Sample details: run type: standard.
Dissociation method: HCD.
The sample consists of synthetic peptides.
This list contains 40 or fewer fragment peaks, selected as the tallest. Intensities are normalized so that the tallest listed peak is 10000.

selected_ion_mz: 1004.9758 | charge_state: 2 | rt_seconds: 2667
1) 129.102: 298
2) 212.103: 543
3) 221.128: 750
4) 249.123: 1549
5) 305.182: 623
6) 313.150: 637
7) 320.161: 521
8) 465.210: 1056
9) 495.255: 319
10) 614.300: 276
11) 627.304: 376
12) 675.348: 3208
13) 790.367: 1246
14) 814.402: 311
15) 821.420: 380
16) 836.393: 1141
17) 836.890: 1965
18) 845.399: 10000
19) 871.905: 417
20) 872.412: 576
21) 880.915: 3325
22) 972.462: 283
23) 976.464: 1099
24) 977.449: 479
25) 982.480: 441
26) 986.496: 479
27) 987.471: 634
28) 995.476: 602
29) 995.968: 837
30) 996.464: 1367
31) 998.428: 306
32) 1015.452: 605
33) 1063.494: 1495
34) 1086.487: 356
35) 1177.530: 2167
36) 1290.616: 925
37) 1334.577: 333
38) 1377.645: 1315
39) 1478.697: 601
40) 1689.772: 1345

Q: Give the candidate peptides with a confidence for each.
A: TFAPNTSLNSWDPIC[Carbamidomethyl]SAK - confident, 99%

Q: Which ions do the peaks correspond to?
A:
* 129.102 = y1-H2O
* 212.103 = int(PN)
* 221.128 = a2
* 249.123 = b2
* 305.182 = y3
* 313.150 = int(PNT)
* 320.161 = b3
* 465.210 = y4
* 614.300 = b6-H2O
* 675.348 = y6
* 790.367 = y7
* 814.402 = b8-H2O
* 836.393 = y15-H2O++
* 836.890 = y15-NH3++
* 845.399 = y15++
* 871.905 = y16-H2O++
* 872.412 = y16-NH3++
* 880.915 = y16++
* 976.464 = y8
* 995.968 = precursor-H2O++
* 996.464 = precursor-NH3++
* 1063.494 = y9
* 1177.530 = y10
* 1290.616 = y11
* 1377.645 = y12
* 1478.697 = y13
* 1689.772 = y15

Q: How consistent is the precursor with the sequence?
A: Compared with the calculated m/z (1004.9753), the error amounts to +0.5 ppm.

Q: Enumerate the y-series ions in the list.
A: y3, y4, y6, y7, y8, y9, y10, y11, y12, y13, y15 and y16.

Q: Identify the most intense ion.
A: m/z 845.399, ion y15++, the last 15 residues (PNTSLNSWDPICSAK), charge 2+.